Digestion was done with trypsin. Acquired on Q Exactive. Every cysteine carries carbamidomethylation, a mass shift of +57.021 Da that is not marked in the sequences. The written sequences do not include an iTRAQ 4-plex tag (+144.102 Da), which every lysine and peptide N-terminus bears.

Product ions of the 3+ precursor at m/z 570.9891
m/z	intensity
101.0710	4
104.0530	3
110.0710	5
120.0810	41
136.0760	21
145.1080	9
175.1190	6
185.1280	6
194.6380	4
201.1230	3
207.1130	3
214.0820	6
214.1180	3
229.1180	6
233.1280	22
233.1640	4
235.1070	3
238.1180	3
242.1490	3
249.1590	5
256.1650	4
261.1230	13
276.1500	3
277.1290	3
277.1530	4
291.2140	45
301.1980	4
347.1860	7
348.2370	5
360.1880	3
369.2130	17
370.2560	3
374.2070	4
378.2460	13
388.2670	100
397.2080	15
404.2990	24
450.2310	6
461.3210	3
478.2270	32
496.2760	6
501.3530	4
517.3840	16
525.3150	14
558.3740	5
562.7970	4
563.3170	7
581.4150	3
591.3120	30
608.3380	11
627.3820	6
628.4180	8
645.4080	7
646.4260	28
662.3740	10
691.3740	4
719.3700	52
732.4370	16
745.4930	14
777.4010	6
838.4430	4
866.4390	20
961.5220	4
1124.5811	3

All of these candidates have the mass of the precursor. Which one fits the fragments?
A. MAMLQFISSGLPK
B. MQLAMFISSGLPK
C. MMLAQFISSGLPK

Selected: A, MAMLQFISSGLPK.

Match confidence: high, 99%
Fragment ions:
  291.21 y1
  388.27 y2
  194.64 y2++
  501.35 y3
  558.37 y4
  645.41 y5
  732.44 y6
  276.15 b1
  347.19 b2
  478.23 b3
  591.31 b4
  719.37 b5
  866.44 b6
  370.26 y2-H2O
  961.52 b7-H2O
  450.23 a3
  563.32 a4
  691.37 a5
  838.44 a6
  201.12 int IS
  242.15 int LQ
  101.07 imm Q
  104.05 imm M
  120.08 imm F
  145.11 tag ion